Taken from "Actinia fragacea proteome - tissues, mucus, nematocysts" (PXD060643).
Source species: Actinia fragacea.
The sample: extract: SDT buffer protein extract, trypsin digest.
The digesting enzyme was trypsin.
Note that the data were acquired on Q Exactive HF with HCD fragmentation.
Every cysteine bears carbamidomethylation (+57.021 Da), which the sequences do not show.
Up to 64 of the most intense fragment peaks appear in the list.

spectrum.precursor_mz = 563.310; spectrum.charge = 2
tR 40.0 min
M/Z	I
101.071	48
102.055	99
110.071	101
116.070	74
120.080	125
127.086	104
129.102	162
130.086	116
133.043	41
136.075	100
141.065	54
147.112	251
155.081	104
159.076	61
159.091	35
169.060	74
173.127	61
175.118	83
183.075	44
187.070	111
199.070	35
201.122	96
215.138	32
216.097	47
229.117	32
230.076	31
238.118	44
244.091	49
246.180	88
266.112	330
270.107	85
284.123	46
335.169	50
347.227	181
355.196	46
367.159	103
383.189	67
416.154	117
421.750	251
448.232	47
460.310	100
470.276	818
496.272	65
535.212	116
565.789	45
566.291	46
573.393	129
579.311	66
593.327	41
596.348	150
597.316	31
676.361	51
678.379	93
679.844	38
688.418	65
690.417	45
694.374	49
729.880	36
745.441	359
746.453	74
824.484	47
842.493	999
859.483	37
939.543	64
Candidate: EGPPGDILTVK
Confidence in the match: high, 99%
Modifications: none | Molecular formula: C50H84N12O17 | Calculated mass: 1124.6077 Da | Neutral mass: 1124.605 Da | Termini: one end was not made by the enzyme | Residues whose order the peaks leave open: E1-G2
Explained peaks: 102.055 a1; 127.086 internal GP-28; 129.102 y1-18; 130.086 y1-17; 147.112 y1; 155.081 internal GP; 159.076 a2; 169.060 b2-18; 173.127 internal TV-28; 187.070 b2; 201.122 internal TV; 215.138 internal LT; 229.117 internal DI; 246.180 y2; 266.112 b3-18; 270.107 internal PGD; 284.123 b3; 347.227 y3; 367.159 internal PPGD; 383.189 internal PGDI; 421.750 y8^2; 460.310 y4; 470.276 y9^2; 496.272 internal PGDIL; 535.212 b6-18; 573.393 y5; 593.327 internal PPGDIL; 597.316 internal PGDILT; 688.418 y6; 745.441 y7; 824.484 y8-18; 842.493 y8; 939.543 y9